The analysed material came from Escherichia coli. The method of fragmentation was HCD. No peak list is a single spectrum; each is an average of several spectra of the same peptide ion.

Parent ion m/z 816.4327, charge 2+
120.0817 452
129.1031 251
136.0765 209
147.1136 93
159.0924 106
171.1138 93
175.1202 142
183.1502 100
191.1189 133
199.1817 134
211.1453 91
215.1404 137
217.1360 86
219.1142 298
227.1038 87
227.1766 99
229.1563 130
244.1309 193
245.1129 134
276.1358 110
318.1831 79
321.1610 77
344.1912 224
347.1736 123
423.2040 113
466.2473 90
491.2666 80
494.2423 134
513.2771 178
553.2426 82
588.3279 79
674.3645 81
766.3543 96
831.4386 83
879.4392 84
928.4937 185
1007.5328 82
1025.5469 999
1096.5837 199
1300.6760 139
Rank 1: FAIGFAPPGWDNVLK [firm, 99%]
Elemental formula: C80H114N18O19; Matched intensity: 57%; Cleavages seen: 7 of 14
Fragment matches: 147.1136: y(1), 831.4386: y(7), 928.4937: y(8), 1025.5469: y(9), 513.2771: y(9) 2+, 1096.5837: y(10), 1300.6760: y(12), 219.1142: b(2), 129.1031: y(1)-H2O, 1007.5328: y(9)-H2O, 191.1189: a(2), 171.1138: internal-IG, 276.1358: internal-GFA, 318.1831: internal-IGF, 553.2426: internal-PPGWD, 120.0817: imm(F), 159.0924: imm(W)